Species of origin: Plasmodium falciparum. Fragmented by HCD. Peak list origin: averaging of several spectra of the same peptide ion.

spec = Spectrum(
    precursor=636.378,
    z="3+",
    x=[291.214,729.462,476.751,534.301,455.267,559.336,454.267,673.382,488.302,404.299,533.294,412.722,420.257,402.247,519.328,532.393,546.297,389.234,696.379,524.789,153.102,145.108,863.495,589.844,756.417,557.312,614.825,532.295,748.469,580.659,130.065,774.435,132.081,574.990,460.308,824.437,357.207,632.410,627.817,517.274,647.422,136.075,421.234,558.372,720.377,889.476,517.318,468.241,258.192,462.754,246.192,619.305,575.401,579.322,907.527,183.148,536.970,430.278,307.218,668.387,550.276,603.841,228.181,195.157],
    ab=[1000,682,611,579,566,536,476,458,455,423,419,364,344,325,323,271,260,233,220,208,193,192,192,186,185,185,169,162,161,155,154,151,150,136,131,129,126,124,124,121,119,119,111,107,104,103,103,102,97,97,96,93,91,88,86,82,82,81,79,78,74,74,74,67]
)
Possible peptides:
#1 [+144.1021]-TLAEHQQLIPLVEK[+144.1021]: confident, 99%
Modifications: an iTRAQ 4-plex tag on the N-terminus and an iTRAQ 4-plex tag on K14 | Formula: C81[13C]6H147N21[15N]2O24 | Monoisotopic mass: 1906.1131 Da | Explained intensity: 35% | Order not fixed by the main ion series: T1-A3, E4-H5
Matched peaks: y1 (291.214), y2 (420.257), y3 (519.328), y4 (632.410), y5 (729.462), b3 (430.278), b5 (696.379), b6 (824.437), b6^2 (412.722), b7^2 (476.751), b8^2 (533.294), y2-H2O (402.247), b7-NH3^2 (468.241), a5 (668.387), cleaved tag (145.108)